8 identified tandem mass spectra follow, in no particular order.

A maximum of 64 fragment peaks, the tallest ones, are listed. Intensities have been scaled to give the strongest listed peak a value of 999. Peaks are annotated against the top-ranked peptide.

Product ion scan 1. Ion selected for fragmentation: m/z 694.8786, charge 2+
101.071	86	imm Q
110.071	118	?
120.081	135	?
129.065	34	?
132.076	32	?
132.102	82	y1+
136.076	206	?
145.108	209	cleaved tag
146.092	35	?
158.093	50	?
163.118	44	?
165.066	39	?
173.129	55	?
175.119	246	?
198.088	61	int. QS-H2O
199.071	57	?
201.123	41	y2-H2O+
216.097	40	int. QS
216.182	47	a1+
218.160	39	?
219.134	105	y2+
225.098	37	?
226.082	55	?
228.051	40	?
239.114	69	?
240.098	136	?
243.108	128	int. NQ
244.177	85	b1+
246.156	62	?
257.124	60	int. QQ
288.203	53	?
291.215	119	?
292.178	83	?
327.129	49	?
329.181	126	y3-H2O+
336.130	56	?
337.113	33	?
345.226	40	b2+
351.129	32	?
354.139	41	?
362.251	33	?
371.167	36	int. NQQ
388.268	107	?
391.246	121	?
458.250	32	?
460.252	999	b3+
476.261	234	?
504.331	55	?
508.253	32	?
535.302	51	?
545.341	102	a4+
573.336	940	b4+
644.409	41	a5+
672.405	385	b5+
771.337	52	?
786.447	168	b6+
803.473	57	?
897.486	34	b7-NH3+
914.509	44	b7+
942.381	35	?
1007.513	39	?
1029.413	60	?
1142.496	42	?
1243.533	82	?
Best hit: [iTRAQ4plex]-VTDLVNQQQSL (confidence 99%)

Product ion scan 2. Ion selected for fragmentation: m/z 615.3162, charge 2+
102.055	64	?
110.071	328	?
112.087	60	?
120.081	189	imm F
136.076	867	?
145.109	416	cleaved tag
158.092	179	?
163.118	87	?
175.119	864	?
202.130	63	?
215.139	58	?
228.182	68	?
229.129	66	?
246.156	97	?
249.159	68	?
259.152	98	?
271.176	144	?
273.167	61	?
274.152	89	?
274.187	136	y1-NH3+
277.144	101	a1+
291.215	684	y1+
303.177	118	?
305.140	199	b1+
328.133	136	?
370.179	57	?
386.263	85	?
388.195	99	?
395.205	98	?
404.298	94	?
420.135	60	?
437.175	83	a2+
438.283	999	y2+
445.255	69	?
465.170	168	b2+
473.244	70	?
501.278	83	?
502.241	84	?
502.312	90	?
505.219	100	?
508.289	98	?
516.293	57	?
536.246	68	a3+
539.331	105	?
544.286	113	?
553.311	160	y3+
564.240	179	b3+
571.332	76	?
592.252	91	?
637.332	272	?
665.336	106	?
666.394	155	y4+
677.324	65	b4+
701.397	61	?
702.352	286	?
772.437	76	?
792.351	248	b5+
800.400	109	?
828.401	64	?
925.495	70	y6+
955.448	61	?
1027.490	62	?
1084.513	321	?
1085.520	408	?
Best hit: [iTRAQ4plex]-C[Carbamidomethyl]C[Carbamidomethyl]VLDFK[iTRAQ4plex] (confidence 99%)

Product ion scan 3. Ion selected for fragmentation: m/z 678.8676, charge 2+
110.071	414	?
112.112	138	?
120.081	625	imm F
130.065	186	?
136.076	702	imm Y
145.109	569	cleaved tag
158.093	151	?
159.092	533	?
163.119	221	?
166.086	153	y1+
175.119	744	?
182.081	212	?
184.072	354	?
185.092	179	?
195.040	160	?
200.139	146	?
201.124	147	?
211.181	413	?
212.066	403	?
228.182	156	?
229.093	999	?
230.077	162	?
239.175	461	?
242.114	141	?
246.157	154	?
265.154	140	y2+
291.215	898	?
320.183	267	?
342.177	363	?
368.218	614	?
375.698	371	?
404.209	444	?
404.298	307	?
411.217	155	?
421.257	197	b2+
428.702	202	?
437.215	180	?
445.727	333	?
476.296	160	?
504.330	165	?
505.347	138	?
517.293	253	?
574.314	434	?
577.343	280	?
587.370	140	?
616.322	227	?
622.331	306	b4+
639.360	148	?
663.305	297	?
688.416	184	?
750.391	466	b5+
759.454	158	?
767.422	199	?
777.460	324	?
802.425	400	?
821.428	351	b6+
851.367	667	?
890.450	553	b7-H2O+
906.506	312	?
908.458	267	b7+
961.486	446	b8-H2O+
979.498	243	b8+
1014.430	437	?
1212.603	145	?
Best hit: [iTRAQ4plex]-YLSNQASALVF (confidence 99%)

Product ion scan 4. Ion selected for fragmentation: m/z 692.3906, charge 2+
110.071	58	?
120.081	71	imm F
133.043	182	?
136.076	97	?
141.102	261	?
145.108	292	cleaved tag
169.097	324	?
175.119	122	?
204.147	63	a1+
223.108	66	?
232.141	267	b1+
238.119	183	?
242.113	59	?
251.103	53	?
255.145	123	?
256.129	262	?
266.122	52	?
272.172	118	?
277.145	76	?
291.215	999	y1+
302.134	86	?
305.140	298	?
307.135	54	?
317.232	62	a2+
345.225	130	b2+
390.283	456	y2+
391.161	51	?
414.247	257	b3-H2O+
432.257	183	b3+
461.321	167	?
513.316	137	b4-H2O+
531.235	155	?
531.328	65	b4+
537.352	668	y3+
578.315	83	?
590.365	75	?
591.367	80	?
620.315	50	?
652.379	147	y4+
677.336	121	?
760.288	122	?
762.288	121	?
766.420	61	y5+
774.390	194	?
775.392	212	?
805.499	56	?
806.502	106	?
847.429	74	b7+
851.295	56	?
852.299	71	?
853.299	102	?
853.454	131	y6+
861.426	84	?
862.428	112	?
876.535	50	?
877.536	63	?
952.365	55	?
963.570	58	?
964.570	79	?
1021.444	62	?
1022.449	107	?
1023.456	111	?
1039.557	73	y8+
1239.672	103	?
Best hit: [iTRAQ4plex]-SISVSNN[Deamidated]FVK[iTRAQ4plex] (confidence 99%)

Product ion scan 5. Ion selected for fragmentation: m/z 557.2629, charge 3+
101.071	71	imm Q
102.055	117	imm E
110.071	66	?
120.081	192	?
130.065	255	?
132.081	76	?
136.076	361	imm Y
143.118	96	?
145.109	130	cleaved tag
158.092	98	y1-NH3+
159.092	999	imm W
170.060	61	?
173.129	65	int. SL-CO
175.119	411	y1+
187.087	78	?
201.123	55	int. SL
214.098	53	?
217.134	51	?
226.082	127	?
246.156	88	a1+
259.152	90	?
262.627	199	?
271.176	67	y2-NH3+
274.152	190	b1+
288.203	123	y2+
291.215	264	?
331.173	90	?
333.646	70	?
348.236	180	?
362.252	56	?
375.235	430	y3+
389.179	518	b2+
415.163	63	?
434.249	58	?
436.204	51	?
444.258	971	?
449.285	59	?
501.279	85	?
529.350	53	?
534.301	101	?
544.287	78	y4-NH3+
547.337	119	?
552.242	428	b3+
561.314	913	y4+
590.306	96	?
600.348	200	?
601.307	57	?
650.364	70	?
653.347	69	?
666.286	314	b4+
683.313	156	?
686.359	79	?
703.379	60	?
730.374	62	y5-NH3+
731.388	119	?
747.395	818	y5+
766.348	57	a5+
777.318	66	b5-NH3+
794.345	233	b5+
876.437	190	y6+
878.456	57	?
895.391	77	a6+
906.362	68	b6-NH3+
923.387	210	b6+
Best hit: [iTRAQ4plex]-EN[Deamidated]YNQEWWSLR (confidence 99%)

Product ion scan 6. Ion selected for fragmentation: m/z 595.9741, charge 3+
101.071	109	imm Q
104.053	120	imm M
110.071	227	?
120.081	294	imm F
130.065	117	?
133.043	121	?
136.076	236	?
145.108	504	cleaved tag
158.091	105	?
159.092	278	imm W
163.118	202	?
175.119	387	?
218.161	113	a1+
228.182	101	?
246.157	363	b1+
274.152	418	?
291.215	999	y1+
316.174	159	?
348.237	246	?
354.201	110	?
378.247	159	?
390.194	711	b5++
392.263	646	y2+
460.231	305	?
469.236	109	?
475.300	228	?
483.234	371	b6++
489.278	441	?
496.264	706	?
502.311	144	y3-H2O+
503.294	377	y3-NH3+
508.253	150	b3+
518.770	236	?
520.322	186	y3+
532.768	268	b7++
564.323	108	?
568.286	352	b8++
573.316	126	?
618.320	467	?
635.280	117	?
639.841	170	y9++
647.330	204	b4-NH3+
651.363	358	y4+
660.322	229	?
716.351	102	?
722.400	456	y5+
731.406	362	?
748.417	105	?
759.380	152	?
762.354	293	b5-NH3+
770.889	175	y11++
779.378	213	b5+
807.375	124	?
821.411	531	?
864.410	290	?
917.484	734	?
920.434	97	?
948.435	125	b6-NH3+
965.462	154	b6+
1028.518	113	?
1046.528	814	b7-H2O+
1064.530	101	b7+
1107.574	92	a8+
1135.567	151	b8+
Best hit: [iTRAQ4plex]-TFDRDWVAMQTK[iTRAQ4plex] (confidence 99%)

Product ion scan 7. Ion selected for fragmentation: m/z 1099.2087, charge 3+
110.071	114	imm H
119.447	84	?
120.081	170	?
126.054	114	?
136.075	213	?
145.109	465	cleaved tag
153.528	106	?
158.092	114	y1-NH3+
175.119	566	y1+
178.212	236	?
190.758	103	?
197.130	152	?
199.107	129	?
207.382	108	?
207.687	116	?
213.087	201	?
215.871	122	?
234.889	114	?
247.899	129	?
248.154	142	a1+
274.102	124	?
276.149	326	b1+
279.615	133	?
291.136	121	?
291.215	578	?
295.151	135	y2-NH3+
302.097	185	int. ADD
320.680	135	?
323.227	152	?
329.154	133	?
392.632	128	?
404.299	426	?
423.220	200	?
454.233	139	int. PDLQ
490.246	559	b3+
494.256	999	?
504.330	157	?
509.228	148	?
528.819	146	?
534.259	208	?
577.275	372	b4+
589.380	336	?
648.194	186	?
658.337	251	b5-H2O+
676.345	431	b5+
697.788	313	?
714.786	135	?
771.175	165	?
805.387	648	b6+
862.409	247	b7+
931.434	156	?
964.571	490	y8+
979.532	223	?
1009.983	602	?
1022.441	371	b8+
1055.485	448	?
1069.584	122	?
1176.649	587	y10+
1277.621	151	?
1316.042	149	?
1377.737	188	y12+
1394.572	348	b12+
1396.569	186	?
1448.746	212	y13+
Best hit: [iTRAQ4plex]-MVN[Deamidated]SVEGC[Carbamidomethyl]ADDALAGLVASNPDLQLLQGHR (confidence 90%)

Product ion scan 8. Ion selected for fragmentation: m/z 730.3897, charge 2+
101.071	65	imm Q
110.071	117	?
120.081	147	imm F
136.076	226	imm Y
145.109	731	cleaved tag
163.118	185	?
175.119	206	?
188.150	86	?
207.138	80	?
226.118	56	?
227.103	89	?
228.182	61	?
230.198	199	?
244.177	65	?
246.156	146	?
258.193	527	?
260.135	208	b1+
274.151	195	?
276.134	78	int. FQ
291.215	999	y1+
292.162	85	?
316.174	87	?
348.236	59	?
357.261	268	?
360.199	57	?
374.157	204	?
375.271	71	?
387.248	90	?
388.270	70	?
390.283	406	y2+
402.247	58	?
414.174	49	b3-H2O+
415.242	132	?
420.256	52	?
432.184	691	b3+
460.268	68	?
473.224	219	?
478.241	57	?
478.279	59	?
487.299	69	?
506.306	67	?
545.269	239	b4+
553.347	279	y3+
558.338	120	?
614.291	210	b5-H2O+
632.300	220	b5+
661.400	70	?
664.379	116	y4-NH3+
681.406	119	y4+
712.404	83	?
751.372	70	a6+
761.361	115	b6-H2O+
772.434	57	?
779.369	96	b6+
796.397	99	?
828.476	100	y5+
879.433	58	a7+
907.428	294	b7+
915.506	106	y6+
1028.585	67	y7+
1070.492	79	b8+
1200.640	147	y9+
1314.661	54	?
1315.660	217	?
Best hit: [iTRAQ4plex]-N[Deamidated]GDLSFQYVK[iTRAQ4plex] (confidence 99%)

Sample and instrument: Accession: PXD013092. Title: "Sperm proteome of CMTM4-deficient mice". Derived from Mus musculus. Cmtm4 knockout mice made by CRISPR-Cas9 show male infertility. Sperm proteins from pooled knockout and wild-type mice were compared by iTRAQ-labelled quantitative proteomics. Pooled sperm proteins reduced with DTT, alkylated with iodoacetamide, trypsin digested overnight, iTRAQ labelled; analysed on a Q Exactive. The sample: material: sperm; itraq mix: Cmtm4 knockout and wild type. Enzymatic digestion was performed using trypsin. The instrument in this experiment was Q Exactive.